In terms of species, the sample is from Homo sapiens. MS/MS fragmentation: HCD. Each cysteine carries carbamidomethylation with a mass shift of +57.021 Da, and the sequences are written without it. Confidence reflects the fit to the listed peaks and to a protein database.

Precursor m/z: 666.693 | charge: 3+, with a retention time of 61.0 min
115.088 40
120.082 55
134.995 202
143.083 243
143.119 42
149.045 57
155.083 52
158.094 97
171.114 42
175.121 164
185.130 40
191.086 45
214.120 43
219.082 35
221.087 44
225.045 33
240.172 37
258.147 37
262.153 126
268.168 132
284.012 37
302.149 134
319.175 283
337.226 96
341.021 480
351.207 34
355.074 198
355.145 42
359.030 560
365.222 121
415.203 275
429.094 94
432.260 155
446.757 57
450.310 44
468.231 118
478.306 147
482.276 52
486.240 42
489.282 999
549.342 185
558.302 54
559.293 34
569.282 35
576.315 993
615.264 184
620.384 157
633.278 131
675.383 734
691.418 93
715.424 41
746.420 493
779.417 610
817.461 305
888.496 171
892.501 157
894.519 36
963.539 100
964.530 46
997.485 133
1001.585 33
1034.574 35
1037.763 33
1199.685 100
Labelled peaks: 175.121 = y1; 262.153 = y2; 319.175 = y3; 432.260 = y4; 489.282 = y5; 576.315 = y6; 675.383 = y7; 746.420 = y8; 817.461 = y9; 888.496 = y10; 1001.585 = y11; 219.082 = b2; 486.240 = b5; 633.278 = b6; 997.485 = b10; 158.094 = y1-NH3; 302.149 = y3-NH3; 558.302 = y6-H2O; 559.293 = y6-NH3; 355.145 = b4-H2O; 468.231 = b5-H2O; 569.282 = b6-CH4SO; 615.264 = b6-H2O; 191.086 = a2; 115.088 = AA-CO internal; 143.083 = AA internal; 143.119 = GL-CO internal; 155.083 = PG internal; 171.114 = GL internal; 185.130 = LA internal; 214.120 = AAA internal; 258.147 = AVS internal; 268.168 = PGL internal; 365.222 = PPGL internal; 415.203 = PGLM[Oxidation] internal; 478.306 = PPGLL internal; 549.342 = PPGLLA internal
Rank 1: SMPGLM[Oxidation]PPGLLAAAVSGLGSR
Confidence: very high
Molecular formula: C86H148N24O26S2
Calculated mass: 1997.0438 Da
Share of listed intensity explained: 67%
Protein match: Interferon regulatory factor 2-binding protein 1 (IRF2BP1, Q8IU81)
Observed mass: 1997.057 Da
Order taken from the database: S1-M2, P3-L5, P7-L10